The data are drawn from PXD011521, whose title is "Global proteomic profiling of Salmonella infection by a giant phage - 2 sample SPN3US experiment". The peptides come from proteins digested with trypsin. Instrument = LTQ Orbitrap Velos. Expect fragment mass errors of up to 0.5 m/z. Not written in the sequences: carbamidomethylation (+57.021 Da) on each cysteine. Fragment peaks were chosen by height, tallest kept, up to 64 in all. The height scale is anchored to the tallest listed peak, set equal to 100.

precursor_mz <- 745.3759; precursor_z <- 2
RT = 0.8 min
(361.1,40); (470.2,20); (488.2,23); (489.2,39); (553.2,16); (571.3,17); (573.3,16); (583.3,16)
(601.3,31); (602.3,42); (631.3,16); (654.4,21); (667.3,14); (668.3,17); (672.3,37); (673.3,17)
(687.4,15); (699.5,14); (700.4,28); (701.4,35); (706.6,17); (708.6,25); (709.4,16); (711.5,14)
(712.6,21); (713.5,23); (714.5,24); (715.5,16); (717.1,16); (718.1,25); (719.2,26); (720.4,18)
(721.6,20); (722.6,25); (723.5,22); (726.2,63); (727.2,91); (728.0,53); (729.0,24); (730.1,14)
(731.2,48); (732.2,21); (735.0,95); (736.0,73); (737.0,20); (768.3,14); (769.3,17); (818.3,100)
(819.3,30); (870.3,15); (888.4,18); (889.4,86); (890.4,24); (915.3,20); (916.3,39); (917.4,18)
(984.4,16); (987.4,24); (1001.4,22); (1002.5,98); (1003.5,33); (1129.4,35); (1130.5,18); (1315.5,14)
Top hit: VSDSVLASEIQGER
Estimated confidence: 99%
Mods: none
Precursor mass error: -3.2 ppm
Bond coverage: 8 of 13
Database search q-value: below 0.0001
Order not shown by the fragments: V1-V5, G12-E13
Peak labels:
(361.1,40) (y3); (470.2,20) (b5-H2O); (488.2,23) (b5); (489.2,39) (y4); (553.2,16) (?); (571.3,17) (?); (573.3,16) (a6); (583.3,16) (b6-H2O)
(601.3,31) (b6); (602.3,42) (y5); (631.3,16) (?); (654.4,21) (b7-H2O); (667.3,14) (?); (668.3,17) (?); (672.3,37) (b7); (673.3,17) (b7 13C)
(687.4,15) (?); (699.5,14) (?); (700.4,28) (?); (701.4,35) (?); (706.6,17) (?); (708.6,25) (?); (709.4,16) (?); (711.5,14) (?)
(712.6,21) (?); (713.5,23) (?); (714.5,24) (?); (715.5,16) (?); (717.1,16) (?); (718.1,25) (?); (719.2,26) (?); (720.4,18) (?)
(721.6,20) (?); (722.6,25) (?); (723.5,22) (?); (726.2,63) (?); (727.2,91) (?); (728.0,53) (?); (729.0,24) (?); (730.1,14) (?)
(731.2,48) (y6); (732.2,21) (y6 13C); (735.0,95) (?); (736.0,73) (?); (737.0,20) (?); (768.3,14) (?); (769.3,17) (?); (818.3,100) (y7)
(819.3,30) (y7 13C); (870.3,15) (b9-H2O); (888.4,18) (b9); (889.4,86) (y8); (890.4,24) (y8 13C); (915.3,20) (?); (916.3,39) (?); (917.4,18) (?)
(984.4,16) (?); (987.4,24) (?); (1001.4,22) (b10); (1002.5,98) (y9); (1003.5,33) (y9 13C); (1129.4,35) (b11); (1130.5,18) (b11 13C); (1315.5,14) (b13)